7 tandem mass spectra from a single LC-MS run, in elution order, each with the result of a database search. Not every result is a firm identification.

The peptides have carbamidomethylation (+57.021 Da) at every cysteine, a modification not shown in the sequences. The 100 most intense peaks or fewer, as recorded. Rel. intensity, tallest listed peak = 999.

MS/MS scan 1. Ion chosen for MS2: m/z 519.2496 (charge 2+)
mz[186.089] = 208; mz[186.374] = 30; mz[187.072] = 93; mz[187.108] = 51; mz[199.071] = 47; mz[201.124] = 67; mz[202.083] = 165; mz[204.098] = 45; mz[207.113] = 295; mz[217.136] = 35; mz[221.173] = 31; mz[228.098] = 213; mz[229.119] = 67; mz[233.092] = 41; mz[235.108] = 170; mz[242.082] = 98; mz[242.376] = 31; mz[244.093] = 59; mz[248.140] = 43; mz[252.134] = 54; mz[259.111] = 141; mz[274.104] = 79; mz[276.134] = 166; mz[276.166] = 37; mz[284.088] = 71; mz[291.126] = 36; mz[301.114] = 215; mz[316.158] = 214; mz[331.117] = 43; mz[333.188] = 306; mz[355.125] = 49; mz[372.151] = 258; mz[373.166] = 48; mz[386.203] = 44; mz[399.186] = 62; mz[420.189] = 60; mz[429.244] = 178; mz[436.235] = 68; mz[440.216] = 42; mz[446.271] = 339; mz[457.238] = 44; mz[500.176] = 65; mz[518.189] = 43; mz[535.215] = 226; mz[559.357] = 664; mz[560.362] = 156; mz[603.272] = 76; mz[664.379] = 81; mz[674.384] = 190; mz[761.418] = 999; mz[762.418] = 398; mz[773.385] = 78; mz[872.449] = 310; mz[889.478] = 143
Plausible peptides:
* YAGQDIVSNA - strong, 85%
Identified fragments:
| m/z | ion |
|---|---|
| 204.098 | y2 |
| 291.126 | y3 |
| 235.108 | b2 |
| 420.189 | b4 |
| 535.215 | b5 |
| 186.089 | y2-H2O |
| 187.072 | y2-NH3 |
| 274.104 | y3-NH3 |
| 207.113 | a2 |

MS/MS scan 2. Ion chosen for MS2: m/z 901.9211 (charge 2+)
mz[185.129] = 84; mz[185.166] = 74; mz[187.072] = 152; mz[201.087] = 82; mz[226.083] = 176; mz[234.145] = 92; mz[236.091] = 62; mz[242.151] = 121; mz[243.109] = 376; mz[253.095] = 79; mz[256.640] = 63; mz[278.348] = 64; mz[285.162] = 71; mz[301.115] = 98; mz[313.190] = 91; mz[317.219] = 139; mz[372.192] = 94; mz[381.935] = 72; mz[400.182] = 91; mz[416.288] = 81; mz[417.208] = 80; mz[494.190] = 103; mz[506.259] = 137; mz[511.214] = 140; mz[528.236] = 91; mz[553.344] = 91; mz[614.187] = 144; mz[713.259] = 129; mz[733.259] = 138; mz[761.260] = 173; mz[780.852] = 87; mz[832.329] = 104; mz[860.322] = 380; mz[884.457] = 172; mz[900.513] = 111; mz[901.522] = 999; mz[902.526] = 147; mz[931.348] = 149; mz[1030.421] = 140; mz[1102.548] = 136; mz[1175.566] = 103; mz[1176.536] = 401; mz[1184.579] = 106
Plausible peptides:
* VGENQVFDDMDHVAVK - strong, 90%
Identified fragments:
| m/z | ion |
|---|---|
| 317.219 | y3 |
| 416.288 | y4 |
| 553.344 | y5 |
| 1176.536 | y10 |
| 400.182 | b4 |
| 528.236 | b5 |
| 511.214 | b5-NH3 |
| 301.115 | internal GEN |

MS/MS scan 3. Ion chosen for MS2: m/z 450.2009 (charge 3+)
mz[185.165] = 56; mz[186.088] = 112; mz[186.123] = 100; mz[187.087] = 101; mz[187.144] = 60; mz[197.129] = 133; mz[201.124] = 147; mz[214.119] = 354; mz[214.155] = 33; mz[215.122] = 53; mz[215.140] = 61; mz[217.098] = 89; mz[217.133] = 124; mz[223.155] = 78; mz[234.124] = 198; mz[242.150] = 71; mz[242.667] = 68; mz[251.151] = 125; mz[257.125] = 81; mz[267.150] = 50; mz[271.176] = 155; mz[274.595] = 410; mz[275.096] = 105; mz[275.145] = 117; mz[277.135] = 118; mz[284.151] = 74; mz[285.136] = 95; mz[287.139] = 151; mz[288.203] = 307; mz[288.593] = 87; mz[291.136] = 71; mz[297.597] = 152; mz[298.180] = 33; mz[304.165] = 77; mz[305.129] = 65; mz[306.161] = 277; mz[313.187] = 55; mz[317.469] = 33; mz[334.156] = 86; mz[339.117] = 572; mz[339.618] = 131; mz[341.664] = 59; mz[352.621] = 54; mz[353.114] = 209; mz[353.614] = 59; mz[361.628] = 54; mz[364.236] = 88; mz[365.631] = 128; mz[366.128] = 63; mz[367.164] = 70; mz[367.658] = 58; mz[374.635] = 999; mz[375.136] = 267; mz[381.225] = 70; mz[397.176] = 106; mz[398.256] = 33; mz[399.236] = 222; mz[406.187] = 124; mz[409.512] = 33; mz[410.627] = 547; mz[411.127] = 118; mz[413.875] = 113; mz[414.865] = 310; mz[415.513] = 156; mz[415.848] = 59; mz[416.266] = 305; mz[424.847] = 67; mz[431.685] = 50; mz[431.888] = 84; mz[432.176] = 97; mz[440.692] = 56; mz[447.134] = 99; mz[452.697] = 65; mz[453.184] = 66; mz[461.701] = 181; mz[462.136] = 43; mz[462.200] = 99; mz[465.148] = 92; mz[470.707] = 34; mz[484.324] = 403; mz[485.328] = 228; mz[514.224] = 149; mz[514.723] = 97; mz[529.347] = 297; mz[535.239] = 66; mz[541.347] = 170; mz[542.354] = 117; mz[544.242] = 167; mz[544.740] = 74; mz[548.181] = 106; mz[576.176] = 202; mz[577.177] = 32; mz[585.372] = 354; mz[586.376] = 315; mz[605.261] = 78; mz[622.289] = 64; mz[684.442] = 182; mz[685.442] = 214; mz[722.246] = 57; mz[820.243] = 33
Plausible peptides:
* NFFEEDLQIR plus a calcium ion in place of two protons (+37.947 Da), site not determined - strong, 90%
Identified fragments:
| m/z | ion |
|---|---|
| 288.203 | y2 |
| 416.266 | y3 |
| 529.347 | y4 |
| 470.707 | y7^2 |
| 544.242 | y8^2 |
| 576.176 | b4 |
| 820.243 | b6 |
| 271.176 | y2-NH3 |
| 399.236 | y3-NH3 |
| 461.701 | y7-H2O^2 |
| 535.239 | y8-H2O^2 |
| 234.124 | a2 |
| 548.181 | a4 |
| 462.200 | y7-H2O^2 iso1 |
| 544.740 | y8^2 iso1 |
| 577.177 | b4 iso1 |

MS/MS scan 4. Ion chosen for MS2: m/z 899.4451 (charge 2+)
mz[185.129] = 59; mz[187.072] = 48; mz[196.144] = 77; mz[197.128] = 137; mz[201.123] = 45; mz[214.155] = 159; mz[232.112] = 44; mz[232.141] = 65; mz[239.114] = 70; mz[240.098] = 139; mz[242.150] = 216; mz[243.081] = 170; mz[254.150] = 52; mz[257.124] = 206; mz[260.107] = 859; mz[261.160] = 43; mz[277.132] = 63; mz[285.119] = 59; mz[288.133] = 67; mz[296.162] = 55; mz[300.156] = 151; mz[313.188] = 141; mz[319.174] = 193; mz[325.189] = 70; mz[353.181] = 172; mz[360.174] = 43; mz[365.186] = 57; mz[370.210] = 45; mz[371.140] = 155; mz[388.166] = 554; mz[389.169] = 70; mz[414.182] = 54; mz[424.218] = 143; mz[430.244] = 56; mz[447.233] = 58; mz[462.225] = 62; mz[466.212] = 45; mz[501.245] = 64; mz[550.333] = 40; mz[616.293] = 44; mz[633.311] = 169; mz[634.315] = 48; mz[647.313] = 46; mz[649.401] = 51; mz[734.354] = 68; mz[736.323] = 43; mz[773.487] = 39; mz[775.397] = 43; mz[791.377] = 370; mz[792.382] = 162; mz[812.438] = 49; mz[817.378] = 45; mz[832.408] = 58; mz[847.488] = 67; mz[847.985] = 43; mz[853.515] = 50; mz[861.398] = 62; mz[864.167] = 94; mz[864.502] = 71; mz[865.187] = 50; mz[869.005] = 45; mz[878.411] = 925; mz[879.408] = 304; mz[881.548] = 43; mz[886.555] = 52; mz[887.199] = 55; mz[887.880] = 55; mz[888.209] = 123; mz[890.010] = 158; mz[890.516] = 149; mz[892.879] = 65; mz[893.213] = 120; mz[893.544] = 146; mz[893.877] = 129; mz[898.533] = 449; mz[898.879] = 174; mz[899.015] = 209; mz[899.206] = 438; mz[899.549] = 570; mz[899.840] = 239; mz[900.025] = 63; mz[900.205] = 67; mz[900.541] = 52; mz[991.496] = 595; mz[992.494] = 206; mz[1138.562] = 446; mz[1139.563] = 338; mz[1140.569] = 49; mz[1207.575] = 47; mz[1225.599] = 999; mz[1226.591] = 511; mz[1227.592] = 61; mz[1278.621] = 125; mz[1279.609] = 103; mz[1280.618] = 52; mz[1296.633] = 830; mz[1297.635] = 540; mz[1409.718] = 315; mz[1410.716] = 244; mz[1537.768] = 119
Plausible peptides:
* MQQLASFLSGTWQSGR via the M+1 peak - very strong, 99%
Identified fragments:
| m/z | ion |
|---|---|
| 232.141 | y2 |
| 319.174 | y3 |
| 447.233 | y4 |
| 633.311 | y5 |
| 734.354 | y6 |
| 791.377 | y7 |
| 878.411 | y8 |
| 991.496 | y9 |
| 1138.562 | y10 |
| 1225.599 | y11 |
| 1296.633 | y12 |
| 1409.718 | y13 |
| 1537.768 | y14 |
| 260.107 | b2 |
| 388.166 | b3 |
| 501.245 | b4 |
| 1207.575 | y11-H2O |
| 1278.621 | y12-H2O |
| 243.081 | b2-NH3 |
| 371.140 | b3-NH3 |
| 232.112 | a2 |
| 360.174 | a3 |
| 185.129 | internal LA |
| 201.123 | internal LS |
| 214.155 | internal QL-CO |
| 242.150 | internal QL |
| 257.124 | internal QQ |
| 261.160 | internal FL |
| 288.133 | internal TW |
| 313.188 | internal QLA |
| 370.210 | internal QQL |
| 389.169 | b3 iso1 |
| 634.315 | y5 iso1 |
| 792.382 | y7 iso1 |
| 879.408 | y8 iso1 |
| 992.494 | y9 iso1 |
| 1139.563 | y10 iso1 |
| 1140.569 | y10 iso2 |
| 1297.635 | y12 iso1 |
| 1410.716 | y13 iso1 |

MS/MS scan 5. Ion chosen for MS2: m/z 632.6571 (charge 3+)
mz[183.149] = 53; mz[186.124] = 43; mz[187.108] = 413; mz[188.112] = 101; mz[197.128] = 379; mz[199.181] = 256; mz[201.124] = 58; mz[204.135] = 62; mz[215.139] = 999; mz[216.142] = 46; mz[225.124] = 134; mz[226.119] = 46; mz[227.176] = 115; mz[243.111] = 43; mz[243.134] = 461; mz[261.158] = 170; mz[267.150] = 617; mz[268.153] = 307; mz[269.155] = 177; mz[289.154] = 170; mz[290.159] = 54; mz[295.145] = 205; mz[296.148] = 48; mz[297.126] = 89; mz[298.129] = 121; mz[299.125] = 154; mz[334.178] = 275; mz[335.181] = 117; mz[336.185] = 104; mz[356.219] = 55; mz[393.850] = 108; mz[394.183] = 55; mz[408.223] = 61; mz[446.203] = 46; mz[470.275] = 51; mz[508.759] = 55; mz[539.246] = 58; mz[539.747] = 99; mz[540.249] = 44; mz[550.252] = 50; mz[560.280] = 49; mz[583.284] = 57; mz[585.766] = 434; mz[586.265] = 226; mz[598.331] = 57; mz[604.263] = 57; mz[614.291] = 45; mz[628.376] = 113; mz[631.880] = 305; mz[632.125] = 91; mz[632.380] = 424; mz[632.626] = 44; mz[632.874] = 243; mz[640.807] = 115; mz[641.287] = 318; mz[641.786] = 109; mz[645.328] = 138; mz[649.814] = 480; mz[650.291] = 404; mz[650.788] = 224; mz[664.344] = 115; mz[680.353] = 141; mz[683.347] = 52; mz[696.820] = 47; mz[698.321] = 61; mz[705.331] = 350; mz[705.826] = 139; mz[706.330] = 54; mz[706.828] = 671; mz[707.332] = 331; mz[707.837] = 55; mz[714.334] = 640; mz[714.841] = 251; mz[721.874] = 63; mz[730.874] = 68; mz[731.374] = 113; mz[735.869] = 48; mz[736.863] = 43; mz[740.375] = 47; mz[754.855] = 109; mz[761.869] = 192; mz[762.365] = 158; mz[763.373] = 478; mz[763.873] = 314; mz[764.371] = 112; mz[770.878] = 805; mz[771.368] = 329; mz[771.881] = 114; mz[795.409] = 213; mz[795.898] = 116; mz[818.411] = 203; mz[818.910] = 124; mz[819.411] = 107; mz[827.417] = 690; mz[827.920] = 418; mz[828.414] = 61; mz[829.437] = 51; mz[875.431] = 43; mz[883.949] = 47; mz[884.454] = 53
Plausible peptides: unidentified

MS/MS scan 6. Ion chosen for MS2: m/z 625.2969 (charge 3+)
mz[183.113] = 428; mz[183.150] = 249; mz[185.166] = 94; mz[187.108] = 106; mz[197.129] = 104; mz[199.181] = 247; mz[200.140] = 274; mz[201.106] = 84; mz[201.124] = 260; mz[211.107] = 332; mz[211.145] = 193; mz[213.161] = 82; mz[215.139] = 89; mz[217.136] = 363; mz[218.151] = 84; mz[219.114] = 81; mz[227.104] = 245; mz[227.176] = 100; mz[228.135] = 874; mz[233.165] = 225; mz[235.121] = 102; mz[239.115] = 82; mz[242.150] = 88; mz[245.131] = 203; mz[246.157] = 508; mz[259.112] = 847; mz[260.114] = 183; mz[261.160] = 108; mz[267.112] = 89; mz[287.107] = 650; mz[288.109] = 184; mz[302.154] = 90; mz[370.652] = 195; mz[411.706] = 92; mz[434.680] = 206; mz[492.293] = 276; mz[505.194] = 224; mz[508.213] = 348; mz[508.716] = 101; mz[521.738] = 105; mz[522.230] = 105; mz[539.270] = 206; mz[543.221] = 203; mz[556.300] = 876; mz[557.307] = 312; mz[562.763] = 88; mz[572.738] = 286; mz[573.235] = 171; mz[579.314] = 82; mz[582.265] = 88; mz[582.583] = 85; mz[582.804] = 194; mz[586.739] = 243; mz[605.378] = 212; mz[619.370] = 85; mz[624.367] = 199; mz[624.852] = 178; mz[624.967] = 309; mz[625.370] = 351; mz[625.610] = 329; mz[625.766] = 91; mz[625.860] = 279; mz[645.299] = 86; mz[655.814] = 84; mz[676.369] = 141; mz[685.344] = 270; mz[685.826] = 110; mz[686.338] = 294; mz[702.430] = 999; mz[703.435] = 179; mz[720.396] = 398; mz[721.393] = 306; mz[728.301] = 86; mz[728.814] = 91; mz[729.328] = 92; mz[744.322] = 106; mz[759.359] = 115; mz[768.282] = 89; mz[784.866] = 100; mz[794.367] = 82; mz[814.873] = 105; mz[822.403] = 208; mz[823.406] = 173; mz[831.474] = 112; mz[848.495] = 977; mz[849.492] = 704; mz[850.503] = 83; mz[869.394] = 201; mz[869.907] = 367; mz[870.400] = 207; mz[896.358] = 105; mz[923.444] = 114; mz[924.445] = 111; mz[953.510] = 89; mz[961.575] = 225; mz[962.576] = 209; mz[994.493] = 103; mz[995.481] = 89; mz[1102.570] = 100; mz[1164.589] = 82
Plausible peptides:
* LNEFPEQFEPLFGLR with a calcium ion in place of two protons (+37.947 Da) (unlocalised) - strong, 90%
Identified fragments:
| m/z | ion |
|---|---|
| 492.293 | y4 |
| 605.378 | y5 |
| 702.430 | y6 |
| 831.474 | y7 |
| 685.826 | y11^2 |
| 759.359 | y12^2 |
| 228.135 | b2 |
| 768.282 | b6 |
| 814.873 | y13-H2O^2 |
| 211.107 | b2-NH3 |
| 200.140 | a2 |
| 703.435 | y6 iso1 |

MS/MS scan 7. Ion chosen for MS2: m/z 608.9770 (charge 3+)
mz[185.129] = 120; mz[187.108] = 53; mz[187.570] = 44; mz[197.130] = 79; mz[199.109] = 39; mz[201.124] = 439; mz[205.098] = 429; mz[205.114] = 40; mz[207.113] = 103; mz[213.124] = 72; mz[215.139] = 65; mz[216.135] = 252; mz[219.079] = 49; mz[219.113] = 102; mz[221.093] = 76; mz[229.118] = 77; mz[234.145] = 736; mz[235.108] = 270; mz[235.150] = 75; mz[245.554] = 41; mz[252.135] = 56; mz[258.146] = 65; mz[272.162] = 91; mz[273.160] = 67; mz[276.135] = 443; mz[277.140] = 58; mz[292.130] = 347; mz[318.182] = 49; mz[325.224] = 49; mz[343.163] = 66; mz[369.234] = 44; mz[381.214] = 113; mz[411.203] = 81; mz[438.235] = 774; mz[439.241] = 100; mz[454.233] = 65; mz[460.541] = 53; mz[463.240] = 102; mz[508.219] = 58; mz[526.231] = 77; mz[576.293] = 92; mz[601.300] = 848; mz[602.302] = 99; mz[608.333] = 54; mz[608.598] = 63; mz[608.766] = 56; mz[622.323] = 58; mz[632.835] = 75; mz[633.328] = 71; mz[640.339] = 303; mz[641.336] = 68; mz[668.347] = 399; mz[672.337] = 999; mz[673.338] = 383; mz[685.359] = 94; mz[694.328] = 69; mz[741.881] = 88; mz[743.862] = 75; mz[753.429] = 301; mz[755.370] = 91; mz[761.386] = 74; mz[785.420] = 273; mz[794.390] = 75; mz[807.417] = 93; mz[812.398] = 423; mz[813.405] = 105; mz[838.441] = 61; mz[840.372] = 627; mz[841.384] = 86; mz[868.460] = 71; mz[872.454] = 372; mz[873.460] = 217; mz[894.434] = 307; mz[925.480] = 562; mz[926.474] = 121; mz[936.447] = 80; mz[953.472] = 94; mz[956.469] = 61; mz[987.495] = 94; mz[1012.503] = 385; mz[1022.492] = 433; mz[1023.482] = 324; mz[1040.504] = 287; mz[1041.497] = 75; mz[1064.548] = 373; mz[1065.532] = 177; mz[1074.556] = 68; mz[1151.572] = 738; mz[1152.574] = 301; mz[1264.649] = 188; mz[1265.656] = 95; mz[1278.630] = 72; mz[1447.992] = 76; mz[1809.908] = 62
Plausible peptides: no peptide assigned

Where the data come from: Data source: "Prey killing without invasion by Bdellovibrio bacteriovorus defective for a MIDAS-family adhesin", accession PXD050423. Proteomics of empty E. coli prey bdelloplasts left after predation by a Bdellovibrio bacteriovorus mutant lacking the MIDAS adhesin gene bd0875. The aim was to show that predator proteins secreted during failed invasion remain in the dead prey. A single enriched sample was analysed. Recorded for this sample: organism: Escherichia coli prey with Bdellovibrio bacteriovorus predator; strain: B. bacteriovorus HD100 Δbd0875 on E. coli S17-1; material: empty bdelloplasts enriched by Percoll gradient; genotype: predator deletion of bd0875 (MIDAS adhesin). Digestion protease: trypsin. Peptides were fragmented with HCD and the spectra were recorded on Q Exactive.